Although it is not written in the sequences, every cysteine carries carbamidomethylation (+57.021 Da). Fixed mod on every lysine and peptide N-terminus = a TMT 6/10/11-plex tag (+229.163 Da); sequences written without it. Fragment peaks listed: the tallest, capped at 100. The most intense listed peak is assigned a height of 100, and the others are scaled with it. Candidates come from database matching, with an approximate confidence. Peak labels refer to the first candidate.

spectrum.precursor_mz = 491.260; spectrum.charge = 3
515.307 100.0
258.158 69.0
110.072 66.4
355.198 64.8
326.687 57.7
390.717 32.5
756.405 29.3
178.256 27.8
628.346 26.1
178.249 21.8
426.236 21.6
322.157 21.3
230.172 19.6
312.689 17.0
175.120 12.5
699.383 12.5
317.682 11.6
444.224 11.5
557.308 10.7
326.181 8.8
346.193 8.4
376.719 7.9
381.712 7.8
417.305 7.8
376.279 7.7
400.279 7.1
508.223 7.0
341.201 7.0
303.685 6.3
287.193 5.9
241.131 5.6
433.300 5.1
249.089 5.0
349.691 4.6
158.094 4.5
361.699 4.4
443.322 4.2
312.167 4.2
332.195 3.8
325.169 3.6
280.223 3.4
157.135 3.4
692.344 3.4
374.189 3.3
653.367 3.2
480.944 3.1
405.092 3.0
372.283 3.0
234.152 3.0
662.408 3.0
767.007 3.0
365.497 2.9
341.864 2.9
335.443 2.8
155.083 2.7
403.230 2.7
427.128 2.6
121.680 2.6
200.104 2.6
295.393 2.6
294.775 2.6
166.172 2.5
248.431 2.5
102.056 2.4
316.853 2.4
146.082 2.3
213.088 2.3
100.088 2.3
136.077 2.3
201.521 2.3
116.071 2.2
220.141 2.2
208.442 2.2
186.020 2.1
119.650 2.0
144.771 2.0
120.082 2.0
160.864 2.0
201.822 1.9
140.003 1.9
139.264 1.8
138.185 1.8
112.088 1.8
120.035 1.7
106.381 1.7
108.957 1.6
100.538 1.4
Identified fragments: 175.120 = y1, 322.157 = y2, 508.223 = y4, 692.344 = y6, 287.193 = b1, 400.279 = b2, 515.307 = b3, 326.687 = b4²⁺, 355.198 = b5²⁺, 390.717 = b6²⁺, 426.236 = b7²⁺, 158.094 = y1-NH3, 258.158 = y2-CH4SO, 444.224 = y4-CH4SO, 557.308 = y5-CH4SO, 628.346 = y6-CH4SO, 699.383 = y7-CH4SO, 756.405 = y8-CH4SO, 317.682 = b4-H2O²⁺, 346.193 = b5-H2O²⁺, 381.712 = b6-H2O²⁺, 372.283 = a2, 200.104 = int. GAA, 110.072 = imm H, 112.088 = imm R-NH3, 230.172 = whole tag
Match: GLDHGAAIADM(+15.99)R
Confidence: very high, 99%
Next best: nothing close
Modified residues: oxidation on M11
Share of listed intensity explained: 71%
Bonds covered: 10 of 11
From protein: Ferrous iron transport protein B (Dhaf_0292, B8G0U1)
Position in protein: 357-368
Species: Desulfitobacterium hafniense
Precursor neutral mass: 1470.758 Da
Residues whose order the peaks leave open: A9-D10

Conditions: The sample was sourced from Desulfitobacterium hafniense DCB-2. Proteins were cut into peptides with trypsin. Instrument: Orbitrap Fusion Lumos; fragmentation: HCD.